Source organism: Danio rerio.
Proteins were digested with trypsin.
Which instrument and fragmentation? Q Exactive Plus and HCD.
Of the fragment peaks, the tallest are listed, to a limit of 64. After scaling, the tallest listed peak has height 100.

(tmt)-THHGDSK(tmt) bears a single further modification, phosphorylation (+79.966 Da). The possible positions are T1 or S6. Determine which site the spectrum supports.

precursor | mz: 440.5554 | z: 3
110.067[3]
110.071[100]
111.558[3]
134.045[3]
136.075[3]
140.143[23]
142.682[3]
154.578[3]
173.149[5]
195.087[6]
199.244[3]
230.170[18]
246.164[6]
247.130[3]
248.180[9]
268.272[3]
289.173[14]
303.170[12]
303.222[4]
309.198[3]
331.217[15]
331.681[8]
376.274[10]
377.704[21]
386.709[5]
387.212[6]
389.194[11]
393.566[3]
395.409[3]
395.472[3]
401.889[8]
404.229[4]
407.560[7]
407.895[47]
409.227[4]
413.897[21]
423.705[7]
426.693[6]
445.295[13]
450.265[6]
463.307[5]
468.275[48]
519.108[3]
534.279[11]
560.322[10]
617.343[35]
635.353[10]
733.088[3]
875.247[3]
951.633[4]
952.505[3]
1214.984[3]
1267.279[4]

Checked against b3 2+ at 303.170, b1 at 331.217 and b2 at 468.275: S6 fits, no fit for T1. The modification sits at S6, so the peptide is (tmt)-THHGDS(ph)K(tmt).

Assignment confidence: 99%
Peak identities: Imm-H (110.07) | b2 (468.28) | parent-H3PO4 3+ (407.90) | y4-H3PO4 (617.34) | y5-H3PO4 2+ (377.70) | tag ion (230.17) | b1 (331.22) | y2-H3PO4 (445.30) | b3 2+ (303.17) | b5 2+ (389.19) | y1 (376.27) | y3-H3PO4 (560.32) | b4 2+ (331.68) | b6-H3PO4 2+ (423.71) | internal-HG (195.09) | b2-H2O (450.27) | y5 2+ (426.69) | a1 (303.22)